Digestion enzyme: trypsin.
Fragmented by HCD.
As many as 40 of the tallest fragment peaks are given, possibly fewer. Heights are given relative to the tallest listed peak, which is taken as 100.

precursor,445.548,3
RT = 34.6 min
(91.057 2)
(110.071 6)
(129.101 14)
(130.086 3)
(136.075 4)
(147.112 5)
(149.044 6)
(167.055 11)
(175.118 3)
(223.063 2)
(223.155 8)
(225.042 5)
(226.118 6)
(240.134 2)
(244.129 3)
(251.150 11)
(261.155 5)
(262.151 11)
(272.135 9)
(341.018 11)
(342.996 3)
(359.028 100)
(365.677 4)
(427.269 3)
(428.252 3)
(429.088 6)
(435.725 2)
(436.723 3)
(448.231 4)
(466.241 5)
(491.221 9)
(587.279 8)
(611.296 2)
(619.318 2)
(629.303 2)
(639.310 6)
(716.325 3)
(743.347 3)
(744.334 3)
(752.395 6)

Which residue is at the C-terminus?
Arginine [R].

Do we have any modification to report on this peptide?
Yes. Mods: deamidation on N2.

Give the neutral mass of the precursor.
1333.622 Da; that is (m/z − 1.00728) times 3.

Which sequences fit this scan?
RN[Deamidated]LSDEKNDSR
ID confidence: very high, 99%

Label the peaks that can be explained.
- 262.151: y2
- 272.135: b2
- 491.221: y4
- 587.279: b5
- 365.677: y6-H2O 2+
- 716.325: b6
- 175.118: y1
- 619.318: y5

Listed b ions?
b2, b5 and b6.

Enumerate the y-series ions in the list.
y1, y2, y4 and y5.